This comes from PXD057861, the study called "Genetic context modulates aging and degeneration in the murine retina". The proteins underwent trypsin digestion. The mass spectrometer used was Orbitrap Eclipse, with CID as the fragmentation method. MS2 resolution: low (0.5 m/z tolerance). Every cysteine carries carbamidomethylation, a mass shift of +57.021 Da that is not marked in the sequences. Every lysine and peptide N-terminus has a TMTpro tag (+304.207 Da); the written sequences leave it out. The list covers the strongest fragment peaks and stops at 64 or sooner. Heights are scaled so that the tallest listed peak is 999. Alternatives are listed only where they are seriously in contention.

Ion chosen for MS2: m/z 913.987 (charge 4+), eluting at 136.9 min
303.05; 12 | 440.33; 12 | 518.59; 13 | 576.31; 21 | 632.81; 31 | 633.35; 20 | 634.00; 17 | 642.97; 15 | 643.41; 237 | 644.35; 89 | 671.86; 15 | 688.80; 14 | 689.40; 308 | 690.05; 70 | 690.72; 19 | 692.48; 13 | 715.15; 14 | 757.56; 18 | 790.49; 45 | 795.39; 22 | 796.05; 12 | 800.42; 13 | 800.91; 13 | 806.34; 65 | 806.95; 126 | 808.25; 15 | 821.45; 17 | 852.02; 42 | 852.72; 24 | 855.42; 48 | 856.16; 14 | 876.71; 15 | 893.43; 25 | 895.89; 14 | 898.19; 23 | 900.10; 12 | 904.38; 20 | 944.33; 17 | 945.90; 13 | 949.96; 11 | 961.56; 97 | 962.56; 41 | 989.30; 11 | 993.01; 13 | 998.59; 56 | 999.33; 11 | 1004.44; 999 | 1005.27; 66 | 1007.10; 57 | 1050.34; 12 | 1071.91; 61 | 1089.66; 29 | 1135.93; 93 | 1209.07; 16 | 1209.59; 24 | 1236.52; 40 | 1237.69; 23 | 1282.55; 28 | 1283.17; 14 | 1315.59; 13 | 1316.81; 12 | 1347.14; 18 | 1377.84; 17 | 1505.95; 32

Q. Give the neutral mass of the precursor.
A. 3651.919 Da. Working: subtract the proton mass 1.00728 from the m/z, then multiply by 4.

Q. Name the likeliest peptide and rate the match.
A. SPKDDLLPDLNPVEQFFQGNFPGSVQR
Match confidence: 99%

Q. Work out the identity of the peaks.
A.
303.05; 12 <?> | 440.33; 12 <?> | 518.59; 13 <?> | 576.31; 21 <b5++> | 632.81; 31 <?> | 633.35; 20 <?> | 634.00; 17 <?> | 642.97; 15 <?> | 643.41; 237 <y6+> | 644.35; 89 <y6+ isotope> | 671.86; 15 <?> | 688.80; 14 <?> | 689.40; 308 <b7++> | 690.05; 70 <?> | 690.72; 19 <?> | 692.48; 13 <?> | 715.15; 14 <?> | 757.56; 18 <?> | 790.49; 45 <y7+> | 795.39; 22 <?> | 796.05; 12 <?> | 800.42; 13 <?> | 800.91; 13 <?> | 806.34; 65 <?> | 806.95; 126 <?> | 808.25; 15 <?> | 821.45; 17 <?> | 852.02; 42 <b10++> | 852.72; 24 <?> | 855.42; 48 <?> | 856.16; 14 <?> | 876.71; 15 <?> | 893.43; 25 <?> | 895.89; 14 <?> | 898.19; 23 <?> | 900.10; 12 <?> | 904.38; 20 <y8+> | 944.33; 17 <?> | 945.90; 13 <?> | 949.96; 11 <?> | 961.56; 97 <y9+> | 962.56; 41 <y9+ isotope> | 989.30; 11 <?> | 993.01; 13 <?> | 998.59; 56 <?> | 999.33; 11 <?> | 1004.44; 999 <b21+++> | 1005.27; 66 <?> | 1007.10; 57 <b13++> | 1050.34; 12 <?> | 1071.91; 61 <b14++> | 1089.66; 29 <y10+> | 1135.93; 93 <b15++> | 1209.07; 16 <?> | 1209.59; 24 <?> | 1236.52; 40 <y11+> | 1237.69; 23 <y11+ isotope> | 1282.55; 28 <?> | 1283.17; 14 <?> | 1315.59; 13 <?> | 1316.81; 12 <?> | 1347.14; 18 <?> | 1377.84; 17 <?> | 1505.95; 32 <b21++>

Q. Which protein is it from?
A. Retinal-specific phospholipid-transporting ATPase ABCA4 (Abca4, O35600), residues 2172 to 2198.

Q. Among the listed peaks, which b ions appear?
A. b5, b7, b10, b13, b14, b15 and b21.